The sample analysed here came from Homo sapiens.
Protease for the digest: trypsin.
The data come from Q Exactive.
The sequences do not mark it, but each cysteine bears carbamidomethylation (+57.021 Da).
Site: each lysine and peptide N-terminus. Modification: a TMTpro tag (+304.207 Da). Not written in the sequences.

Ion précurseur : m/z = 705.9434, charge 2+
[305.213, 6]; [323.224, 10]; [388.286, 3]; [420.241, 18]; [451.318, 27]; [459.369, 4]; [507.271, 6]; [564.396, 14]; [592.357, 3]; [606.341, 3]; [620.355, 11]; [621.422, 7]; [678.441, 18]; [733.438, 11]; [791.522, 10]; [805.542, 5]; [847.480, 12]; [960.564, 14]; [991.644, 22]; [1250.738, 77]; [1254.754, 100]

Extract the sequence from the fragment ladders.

From precursor m/z 705.9434 and charge 2+, the neutral mass comes to 1409.872 Da.

y series, C-terminal end first, starting from the mass of water plus a proton (19.018):
y1 451.318: +432.300 = K(+304.21)
y2 564.396: +113.078 = L/I
y3 678.441: +114.045 = N
y4 791.522: +113.081 = L/I
y6 991.644: +200.122 = possibly L/I + S, or T + V (order not shown)
Gap from the last y ion to MH+: 419.24 = D with the terminal +304.21

Reading the b ions from the N-terminus, with a proton (1.007) as the start:
b1 420.241: +419.234 = D with the terminal +304.21
b2 507.271: +87.030 = S
b3 620.355: +113.084 = L/I
b4 733.438: +113.083 = L/I
b5 847.480: +114.042 = N
b6 960.564: +113.084 = L/I
MH+ minus water minus the last b ion: 432.30 = K(+304.21)

Peptide: DSLINLK | calculated mass: 1409.874 Da. Note that the steps do not separate L from I.

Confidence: very strong
Annotated peaks: 305.21 [tag ion]; 420.24 [b1]; 451.32 [y1]; 507.27 [b2]; 564.40 [y2]; 592.36 [a3]; 620.36 [b3]; 678.44 [y3]; 733.44 [b4]; 791.52 [y4]; 847.48 [b5]; 960.56 [b6]; 991.64 [y6]